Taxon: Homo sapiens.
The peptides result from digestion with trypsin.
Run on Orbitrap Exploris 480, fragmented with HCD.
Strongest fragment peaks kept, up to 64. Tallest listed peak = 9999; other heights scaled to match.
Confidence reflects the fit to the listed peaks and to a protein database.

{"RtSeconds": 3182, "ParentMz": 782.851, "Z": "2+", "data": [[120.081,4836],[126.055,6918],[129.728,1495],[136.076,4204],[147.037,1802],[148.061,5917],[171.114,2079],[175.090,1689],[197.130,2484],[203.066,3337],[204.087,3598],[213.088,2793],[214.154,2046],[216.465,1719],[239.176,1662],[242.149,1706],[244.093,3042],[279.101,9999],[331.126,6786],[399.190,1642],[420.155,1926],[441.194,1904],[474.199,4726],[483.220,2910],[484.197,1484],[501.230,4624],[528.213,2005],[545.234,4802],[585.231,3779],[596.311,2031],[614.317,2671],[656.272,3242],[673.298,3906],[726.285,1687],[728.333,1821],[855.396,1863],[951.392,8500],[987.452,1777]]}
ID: SDQIGLPDFNAGAME, good, 90%
Modifications: none; Explained intensity: 58%; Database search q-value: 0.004; From protein: Aminopeptidase N (ANPEP, P15144); Order not fixed by the main ion series: S1-D2, I4-G5, P7-A13
Assigned peaks:
120.081 imm. F
148.061 y1
171.114 int. IG
203.066 b2
213.088 int. PD
214.154 int. QI-28
242.149 int. QI
244.093 int. DQ
279.101 y2
331.126 b3
474.199 int. PDFN
483.220 b5-18
501.230 b5
545.234 int. PDFNA
596.311 b6-18
614.317 b6
951.392 y9